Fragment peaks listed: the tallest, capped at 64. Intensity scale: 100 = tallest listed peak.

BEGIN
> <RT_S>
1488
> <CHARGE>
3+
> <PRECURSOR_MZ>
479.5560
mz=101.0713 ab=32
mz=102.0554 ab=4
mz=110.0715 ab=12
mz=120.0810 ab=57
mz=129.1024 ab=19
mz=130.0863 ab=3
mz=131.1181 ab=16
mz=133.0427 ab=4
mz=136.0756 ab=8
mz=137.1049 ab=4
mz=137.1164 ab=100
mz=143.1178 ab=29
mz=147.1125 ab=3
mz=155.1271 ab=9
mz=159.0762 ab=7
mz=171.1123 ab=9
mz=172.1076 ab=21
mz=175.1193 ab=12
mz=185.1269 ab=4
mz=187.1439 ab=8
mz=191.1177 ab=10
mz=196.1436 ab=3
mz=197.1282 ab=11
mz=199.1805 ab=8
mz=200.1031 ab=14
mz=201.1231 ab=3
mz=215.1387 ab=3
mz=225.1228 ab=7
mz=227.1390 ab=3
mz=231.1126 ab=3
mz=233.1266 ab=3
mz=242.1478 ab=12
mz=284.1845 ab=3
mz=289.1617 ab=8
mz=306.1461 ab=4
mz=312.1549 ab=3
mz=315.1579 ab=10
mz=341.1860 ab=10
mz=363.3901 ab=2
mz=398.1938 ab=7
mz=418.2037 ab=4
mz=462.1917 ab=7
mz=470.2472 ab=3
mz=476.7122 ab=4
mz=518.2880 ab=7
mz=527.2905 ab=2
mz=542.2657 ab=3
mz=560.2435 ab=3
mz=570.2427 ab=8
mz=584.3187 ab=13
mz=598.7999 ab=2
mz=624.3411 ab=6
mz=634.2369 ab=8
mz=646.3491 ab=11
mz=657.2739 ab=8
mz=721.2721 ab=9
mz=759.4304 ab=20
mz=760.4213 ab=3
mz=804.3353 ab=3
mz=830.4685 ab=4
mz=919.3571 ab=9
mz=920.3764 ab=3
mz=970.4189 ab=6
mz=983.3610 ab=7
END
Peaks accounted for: y1 +K[Label:13C(6)15N(2)] 155.1271, y2 +C[Carbamidomethyl] 315.1579, y3 +M[Oxidation] 462.1917, y5 +GD 634.2369, y6 +S 721.2721, y8 +DF 983.3610, y9²⁺ +K[Label:13C(6)15N(2)] 560.2435, b2 +VA 171.1123, y1-H2O 137.1164, y3-CH4SO 398.1938, y5-CH4SO 570.2427, y6-CH4SO 657.2739, a2 143.1178, AFK[Label:13C(6)15N(2)]D internal 470.2472, F immonium 120.0810, C(cam) immonium 133.0427
Possible identities:
1. VAFK[Label:13C(6)15N(2)]DFSGDM[Oxidation]C[Carbamidomethyl]K[Label:13C(6)15N(2)] - probable
Modifications: a heavy SILAC label on K4, oxidation on M10, carbamidomethylation on C11 and a heavy SILAC label on K12; Precursor mass error: +1.0 ppm; Share of listed intensity explained: 43%; Source protein: Nucleolar transcription factor 1 (UBTF, P17480); Protein positions: 58-69; Taxon: Homo sapiens; Observed mass: 1435.646 Da; Residues whose order the peaks leave open: V1-A2, D5-F6, G8-D9

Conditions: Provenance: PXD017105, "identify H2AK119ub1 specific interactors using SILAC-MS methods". Sample source (organism): Homo sapiens. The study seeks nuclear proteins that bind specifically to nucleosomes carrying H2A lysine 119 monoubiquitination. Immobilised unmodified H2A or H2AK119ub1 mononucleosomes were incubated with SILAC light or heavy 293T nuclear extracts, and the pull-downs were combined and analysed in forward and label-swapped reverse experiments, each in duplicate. Conditions of this sample: strain: HEK293T; material: nuclear extract pull-down; extract: mononucleosome pull-down, in-gel digest; bait: H2AK119ub1 mononucleosome and unmodified H2A mononucleosome mixed. Proteins were subjected to digestion with trypsin. Peptides were fragmented with HCD and the spectra were recorded on Q Exactive.